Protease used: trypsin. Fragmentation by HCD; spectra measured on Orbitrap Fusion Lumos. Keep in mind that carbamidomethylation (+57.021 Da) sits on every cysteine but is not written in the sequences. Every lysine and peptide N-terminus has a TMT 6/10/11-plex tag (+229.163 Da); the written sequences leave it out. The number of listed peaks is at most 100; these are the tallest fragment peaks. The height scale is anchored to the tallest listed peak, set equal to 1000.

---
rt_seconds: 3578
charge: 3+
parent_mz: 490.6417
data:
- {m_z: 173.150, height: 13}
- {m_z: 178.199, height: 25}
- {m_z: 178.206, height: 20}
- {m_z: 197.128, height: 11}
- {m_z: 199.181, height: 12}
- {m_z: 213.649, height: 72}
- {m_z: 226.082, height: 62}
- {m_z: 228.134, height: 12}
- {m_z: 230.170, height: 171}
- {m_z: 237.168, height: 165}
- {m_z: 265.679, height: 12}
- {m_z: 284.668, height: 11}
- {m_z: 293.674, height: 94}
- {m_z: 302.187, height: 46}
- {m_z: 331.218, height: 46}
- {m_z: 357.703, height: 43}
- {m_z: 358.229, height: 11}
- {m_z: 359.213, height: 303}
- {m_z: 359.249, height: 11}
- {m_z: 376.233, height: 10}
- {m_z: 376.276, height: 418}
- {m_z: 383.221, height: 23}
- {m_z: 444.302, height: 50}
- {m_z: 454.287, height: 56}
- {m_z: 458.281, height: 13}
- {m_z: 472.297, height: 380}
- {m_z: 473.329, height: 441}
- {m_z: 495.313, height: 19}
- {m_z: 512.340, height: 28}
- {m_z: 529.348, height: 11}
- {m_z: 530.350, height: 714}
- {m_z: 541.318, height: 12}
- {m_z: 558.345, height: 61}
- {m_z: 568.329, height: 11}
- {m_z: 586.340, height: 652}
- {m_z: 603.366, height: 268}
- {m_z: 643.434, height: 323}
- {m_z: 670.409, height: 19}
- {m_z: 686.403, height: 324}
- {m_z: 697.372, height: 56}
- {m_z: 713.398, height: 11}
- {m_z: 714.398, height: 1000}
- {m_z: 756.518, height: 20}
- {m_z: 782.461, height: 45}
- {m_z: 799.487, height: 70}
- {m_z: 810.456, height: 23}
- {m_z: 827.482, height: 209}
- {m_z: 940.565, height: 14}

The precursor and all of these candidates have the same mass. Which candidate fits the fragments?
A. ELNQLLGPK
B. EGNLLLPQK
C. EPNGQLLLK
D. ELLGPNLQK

A: ELNQLLGPK. Per candidate, the matched b and y ions number 13 for A, 2 for B, 2 for C and 3 for D.

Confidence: 99%
Annotated peaks: int(LN) at 228.134, intact tag at 230.170, y2++ at 237.168, y3++ at 265.679, a1+ at 331.218, b1+ at 359.213, y1-NH3+ at 359.249, y1+ at 376.276, a2+ at 444.302, b2-H2O+ at 454.287, b2+ at 472.297, y2+ at 473.329, y3-H2O+ at 512.340, y3+ at 530.350, a3+ at 558.345, b3-H2O+ at 568.329, b3+ at 586.340, y4+ at 643.434, a4+ at 686.403, b4-NH3+ at 697.372, b4+ at 714.398, y5+ at 756.518, a5+ at 799.487, b5-NH3+ at 810.456, b5+ at 827.482, b6+ at 940.565